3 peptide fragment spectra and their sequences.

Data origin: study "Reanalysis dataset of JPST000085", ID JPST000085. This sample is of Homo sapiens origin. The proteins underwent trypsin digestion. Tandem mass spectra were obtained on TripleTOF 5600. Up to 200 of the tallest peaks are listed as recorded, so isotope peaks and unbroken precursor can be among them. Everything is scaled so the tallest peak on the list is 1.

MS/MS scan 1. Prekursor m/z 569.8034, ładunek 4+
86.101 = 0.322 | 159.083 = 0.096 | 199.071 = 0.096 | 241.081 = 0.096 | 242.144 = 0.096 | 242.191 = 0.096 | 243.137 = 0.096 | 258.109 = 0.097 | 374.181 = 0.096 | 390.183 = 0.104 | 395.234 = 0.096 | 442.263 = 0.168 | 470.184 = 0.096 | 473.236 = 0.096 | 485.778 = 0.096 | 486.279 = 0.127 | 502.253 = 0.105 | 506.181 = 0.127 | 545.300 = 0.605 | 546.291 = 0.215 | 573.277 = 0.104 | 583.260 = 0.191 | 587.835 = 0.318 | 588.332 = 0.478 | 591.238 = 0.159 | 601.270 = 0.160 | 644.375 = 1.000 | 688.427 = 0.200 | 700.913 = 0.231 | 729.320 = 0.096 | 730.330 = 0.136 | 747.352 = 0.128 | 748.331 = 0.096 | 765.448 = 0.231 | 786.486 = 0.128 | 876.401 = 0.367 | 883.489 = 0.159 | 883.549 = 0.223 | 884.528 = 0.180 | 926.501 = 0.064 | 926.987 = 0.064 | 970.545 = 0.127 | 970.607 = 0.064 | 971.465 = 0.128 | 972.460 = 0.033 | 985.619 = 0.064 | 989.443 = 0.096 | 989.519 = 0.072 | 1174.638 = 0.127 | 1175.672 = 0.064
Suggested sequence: TGSEMLQELLGFSPLKPLC(+57.02)R
Posterior probability: 0.90
Theoretical neutral mass: 2275.1705 Da; Stretches of unproven order: T1-E8, G11-F12, P14-R20
What each peak is: y7^2 = 442.263, y8^2 = 485.778, y10^2 = 587.835, b6-H2O = 601.270, y11^2 = 644.375, y12^2 = 700.913, b7-H2O = 729.320, y8 = 970.545, b9-H2O = 971.465, b9-H2O isotope = 972.460, b9 = 989.443, y10 = 1174.638

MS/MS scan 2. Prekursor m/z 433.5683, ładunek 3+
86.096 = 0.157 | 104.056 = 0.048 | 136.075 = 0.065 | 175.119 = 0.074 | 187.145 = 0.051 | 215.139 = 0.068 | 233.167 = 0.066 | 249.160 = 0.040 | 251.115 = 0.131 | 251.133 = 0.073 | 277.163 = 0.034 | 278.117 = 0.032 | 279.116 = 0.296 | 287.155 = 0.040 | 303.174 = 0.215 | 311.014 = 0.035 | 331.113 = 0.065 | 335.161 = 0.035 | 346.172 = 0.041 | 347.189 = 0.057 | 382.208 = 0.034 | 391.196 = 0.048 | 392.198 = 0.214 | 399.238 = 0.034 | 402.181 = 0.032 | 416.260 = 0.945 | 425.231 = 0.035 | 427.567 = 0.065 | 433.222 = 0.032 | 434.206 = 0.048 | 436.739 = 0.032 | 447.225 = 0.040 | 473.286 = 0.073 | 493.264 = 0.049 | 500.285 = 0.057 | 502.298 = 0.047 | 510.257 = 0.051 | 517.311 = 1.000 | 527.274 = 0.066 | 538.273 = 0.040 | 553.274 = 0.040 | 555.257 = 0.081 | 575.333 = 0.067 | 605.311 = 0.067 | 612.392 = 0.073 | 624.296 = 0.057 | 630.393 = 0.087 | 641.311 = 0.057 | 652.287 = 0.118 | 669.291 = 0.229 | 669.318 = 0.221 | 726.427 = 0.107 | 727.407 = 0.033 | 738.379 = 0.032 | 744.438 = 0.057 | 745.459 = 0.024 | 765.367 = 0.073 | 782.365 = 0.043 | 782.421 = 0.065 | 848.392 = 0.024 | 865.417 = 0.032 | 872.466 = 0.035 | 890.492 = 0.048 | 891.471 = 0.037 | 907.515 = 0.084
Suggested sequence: MFLYNLTLQR
Posterior probability: 0.99
Theoretical neutral mass: 1297.6853 Da; Stretches of unproven order: M1-F2
What each peak is: immonium L/I = 86.096, immonium Y = 136.075, y1 = 175.119, int(LT-CO) = 187.145, int(LT) = 215.139, b2 = 279.116, y2 = 303.174, int(LYN) = 391.196, b3 = 392.198, y3-NH3 = 399.238, y3 = 416.260, parent-H2O^3 = 427.567, y4-NH3 = 500.285, y4 = 517.311, b4 = 555.257, y9-H2O^2 = 575.333, y5-H2O = 612.392, y5 = 630.393, a5 = 641.311, b5-NH3 = 652.287, b5 = 669.318, y6-H2O = 726.427, y6-NH3 = 727.407, y6 = 744.438, b6-NH3 = 765.367, b7-H2O = 865.417, y7 = 907.515

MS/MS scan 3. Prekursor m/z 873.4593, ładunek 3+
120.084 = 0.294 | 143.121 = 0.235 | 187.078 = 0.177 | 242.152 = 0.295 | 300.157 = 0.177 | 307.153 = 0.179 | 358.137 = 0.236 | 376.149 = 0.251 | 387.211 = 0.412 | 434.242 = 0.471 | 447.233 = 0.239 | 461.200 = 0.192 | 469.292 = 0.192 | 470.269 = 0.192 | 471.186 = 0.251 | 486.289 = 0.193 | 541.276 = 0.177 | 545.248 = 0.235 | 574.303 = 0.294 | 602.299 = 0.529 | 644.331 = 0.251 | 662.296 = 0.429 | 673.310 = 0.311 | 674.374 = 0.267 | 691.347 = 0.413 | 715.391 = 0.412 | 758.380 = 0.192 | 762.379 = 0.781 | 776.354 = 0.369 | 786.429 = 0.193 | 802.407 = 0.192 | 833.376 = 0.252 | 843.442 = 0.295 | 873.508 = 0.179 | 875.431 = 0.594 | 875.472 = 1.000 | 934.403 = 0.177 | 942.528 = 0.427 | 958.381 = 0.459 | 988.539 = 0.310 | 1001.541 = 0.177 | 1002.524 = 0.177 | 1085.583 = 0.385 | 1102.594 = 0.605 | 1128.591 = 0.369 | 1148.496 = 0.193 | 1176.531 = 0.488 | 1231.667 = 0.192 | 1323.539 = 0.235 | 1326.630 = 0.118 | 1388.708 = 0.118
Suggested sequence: LLC(+57.02)SQLQVADFLQNILAQEDTAK
Posterior probability: 0.90
Theoretical neutral mass: 2617.3422 Da; Stretches of unproven order: L1-C3, S4-Q5, A9-D10, F11-L12, A17-K23
What each peak is: immonium F = 120.084, b3 = 387.211, y5-H2O = 545.248, a5 = 574.303, b5 = 602.299, y6-H2O = 673.310, b6 = 715.391, y7 = 762.379, b7 = 843.442, y8 = 875.431, b8 = 942.528, y9 = 988.539, y10 = 1102.594, b10 = 1128.591, b12 = 1388.708